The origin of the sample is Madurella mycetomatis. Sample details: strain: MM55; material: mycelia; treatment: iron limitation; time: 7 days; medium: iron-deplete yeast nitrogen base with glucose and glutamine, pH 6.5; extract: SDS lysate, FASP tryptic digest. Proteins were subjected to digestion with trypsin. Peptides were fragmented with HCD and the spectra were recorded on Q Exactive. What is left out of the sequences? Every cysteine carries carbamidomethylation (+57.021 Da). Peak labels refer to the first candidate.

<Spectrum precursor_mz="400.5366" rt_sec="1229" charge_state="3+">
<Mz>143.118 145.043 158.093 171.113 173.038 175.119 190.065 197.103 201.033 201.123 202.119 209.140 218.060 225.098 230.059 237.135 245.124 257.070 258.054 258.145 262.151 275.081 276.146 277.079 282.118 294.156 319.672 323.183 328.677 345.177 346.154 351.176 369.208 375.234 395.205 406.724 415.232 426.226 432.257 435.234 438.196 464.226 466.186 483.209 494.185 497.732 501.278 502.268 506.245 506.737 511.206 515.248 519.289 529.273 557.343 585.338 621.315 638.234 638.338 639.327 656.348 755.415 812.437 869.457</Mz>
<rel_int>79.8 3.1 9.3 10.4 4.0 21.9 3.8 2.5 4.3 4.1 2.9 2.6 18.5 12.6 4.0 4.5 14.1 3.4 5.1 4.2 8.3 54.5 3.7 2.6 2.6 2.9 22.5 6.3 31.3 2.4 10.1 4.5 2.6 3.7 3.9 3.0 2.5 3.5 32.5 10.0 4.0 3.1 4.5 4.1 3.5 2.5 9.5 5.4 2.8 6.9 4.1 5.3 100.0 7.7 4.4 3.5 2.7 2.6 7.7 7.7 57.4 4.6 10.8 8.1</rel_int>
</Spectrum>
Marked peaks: y1 at 175.119; y2 at 262.151; y3 at 375.234; y4 at 432.257; y5 at 519.289; y6 at 656.348; y6²⁺ at 328.677; y7 at 755.415; y8 at 812.437; y8²⁺ at 406.724; y9 at 869.457; y9²⁺ at 435.234; y10²⁺ at 515.248; b2 at 171.113; y1-NH3 at 158.093; y2-NH3 at 245.124; y4-NH3 at 415.232; y5-H2O at 501.278; y6-H2O at 638.338; y6-NH3 at 639.327; y6-H2O²⁺ at 319.672; y7-H2O²⁺ at 369.208; y9-H2O²⁺ at 426.226; y10-H2O²⁺ at 506.245; y10-NH3²⁺ at 506.737; a2 at 143.118; int(CG-CO) at 190.065; int(HS-CO) at 197.103; int(LS) at 201.123; int(VH-CO) at 209.140; int(CG) at 218.060; int(HS) at 225.098; int(VH) at 237.135; int(SGL) at 258.145; int(CGG) at 275.081; int(HSG) at 282.118; int(GVH) at 294.156; int(SGLS) at 345.177; int(GGVH) at 351.176; int(HSGL) at 395.205
Ranked matches: {"GLCGGVHSGLSR": "99%"}
Modified residues: only the fixed ones
Molecular formula: C48H82N18O16S
Error: +0.2 ppm
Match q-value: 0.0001
Observed mass: 1198.588 Da